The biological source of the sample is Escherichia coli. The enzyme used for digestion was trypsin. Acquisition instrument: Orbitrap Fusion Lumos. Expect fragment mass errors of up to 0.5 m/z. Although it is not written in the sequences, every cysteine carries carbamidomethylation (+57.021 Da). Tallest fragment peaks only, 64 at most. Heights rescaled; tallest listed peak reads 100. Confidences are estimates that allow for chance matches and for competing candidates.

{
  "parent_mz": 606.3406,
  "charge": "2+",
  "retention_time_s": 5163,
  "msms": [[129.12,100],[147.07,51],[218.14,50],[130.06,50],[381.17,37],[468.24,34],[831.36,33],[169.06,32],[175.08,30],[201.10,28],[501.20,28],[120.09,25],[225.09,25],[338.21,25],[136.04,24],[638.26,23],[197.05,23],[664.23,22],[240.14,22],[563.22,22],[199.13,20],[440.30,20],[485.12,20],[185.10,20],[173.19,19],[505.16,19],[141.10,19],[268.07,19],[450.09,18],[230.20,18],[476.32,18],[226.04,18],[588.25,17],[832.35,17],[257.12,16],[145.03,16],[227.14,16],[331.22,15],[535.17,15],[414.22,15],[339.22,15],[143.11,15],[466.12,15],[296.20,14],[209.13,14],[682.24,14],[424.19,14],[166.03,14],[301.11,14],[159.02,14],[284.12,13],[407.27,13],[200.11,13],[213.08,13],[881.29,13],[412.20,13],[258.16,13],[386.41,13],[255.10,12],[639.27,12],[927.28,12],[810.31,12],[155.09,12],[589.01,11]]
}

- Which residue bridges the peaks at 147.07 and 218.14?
  Subtraction gives 71.07, which matches the residue mass of alanine (A) (71.04).

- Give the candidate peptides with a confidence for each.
  [Carbamyl]-TVHSLTQALAK, high, 90%

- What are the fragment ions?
  129.12 → y1-H2O
147.07 → y1
218.14 → y2
381.17 → b3
468.24 → b4
831.36 → y8
201.10 → y2-NH3
664.23 → b6-H2O
563.22 → b5-H2O
440.30 → a4
832.35 → y8 iso1
145.03 → b1
331.22 → y3
682.24 → b6
810.31 → b7